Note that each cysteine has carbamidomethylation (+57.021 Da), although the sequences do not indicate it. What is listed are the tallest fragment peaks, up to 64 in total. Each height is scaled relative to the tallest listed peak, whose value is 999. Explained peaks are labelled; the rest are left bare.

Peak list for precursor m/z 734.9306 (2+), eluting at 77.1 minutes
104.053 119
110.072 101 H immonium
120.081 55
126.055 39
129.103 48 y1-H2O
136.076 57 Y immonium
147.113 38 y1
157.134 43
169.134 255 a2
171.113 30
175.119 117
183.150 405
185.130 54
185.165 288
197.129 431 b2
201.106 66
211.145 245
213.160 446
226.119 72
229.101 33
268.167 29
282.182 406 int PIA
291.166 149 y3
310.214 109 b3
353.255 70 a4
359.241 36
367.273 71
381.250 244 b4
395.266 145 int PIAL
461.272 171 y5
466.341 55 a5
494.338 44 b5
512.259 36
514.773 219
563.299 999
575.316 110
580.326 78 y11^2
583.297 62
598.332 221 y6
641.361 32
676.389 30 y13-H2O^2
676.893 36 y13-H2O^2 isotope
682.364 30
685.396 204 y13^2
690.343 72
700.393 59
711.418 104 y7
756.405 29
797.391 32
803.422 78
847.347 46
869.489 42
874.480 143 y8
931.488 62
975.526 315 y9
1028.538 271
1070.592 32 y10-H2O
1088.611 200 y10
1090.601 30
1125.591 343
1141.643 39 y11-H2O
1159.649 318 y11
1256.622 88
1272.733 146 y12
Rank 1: VPIALTYIHGIGSK, 0.99
Modifications: none; Elemental formula: C69H113N17O18; Calculated mass: 1467.8449 Da; Explained intensity: 47%; Bond coverage: 11 of 13; Protein's organism: Paracoccus denitrificans; Observed mass: 1467.847 Da; Residues the ladder does not order: G10-I11, G12-S13
Apparently also in the isolation window: IVMPPQIDSELAR, 2+, precursor 734.90. Ions: y1 175.119, b2 213.160, y3 359.241, y5 575.316, y6 690.343, y7 803.422, y8 931.488, y9 1028.538, y10 1125.591

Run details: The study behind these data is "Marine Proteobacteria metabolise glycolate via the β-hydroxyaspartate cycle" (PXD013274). Sample: Paracoccus denitrificans PD1222. Experimental condition: strain: PD1222; material: cells; time: mid-exponential phase; extract: SDS lysate, tryptic peptides (SP3). The peptides result from digestion with trypsin. Recorded on Q Exactive.